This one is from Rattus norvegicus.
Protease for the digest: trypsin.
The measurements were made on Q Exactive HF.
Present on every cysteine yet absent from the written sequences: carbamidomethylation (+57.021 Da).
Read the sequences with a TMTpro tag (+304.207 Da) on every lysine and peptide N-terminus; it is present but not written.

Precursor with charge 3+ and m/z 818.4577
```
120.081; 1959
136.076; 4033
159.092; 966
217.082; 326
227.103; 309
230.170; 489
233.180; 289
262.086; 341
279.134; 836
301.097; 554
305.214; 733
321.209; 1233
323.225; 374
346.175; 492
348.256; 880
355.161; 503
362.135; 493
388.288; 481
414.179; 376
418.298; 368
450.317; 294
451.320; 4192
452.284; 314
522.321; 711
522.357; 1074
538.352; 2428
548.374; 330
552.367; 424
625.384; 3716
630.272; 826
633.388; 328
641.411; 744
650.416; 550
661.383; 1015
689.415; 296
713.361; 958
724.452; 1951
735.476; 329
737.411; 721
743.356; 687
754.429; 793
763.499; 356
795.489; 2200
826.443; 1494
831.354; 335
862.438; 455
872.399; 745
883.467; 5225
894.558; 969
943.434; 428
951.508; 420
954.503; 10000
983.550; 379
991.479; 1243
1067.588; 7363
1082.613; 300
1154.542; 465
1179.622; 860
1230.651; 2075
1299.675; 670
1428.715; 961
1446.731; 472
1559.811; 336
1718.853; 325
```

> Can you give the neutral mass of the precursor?
Evaluating 3 × (m/z − 1.00728) gives 2452.351 Da.

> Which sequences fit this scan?
#1 FTCIGALYSELVAVSSK: 99%

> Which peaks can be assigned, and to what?
451.32 y1+; 538.35 y2+; 625.38 y3+; 724.45 y4+; 795.49 y5+; 894.56 y6+; 452.28 b1+; 713.36 b3+; 826.44 b4+; 883.47 b5+; 954.50 b6+; 1067.59 b7+; 1230.65 b8+; 1446.73 b10+; 1559.81 b11+; 1299.68 b9-H2O+; 1428.72 b10-H2O+; 217.08 int. SE; 262.09 int. TC; 120.08 F immonium; 136.08 Y immonium; 305.21 whole tag

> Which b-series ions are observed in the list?
b1, b3, b4, b5, b6, b7, b8, b10 and b11.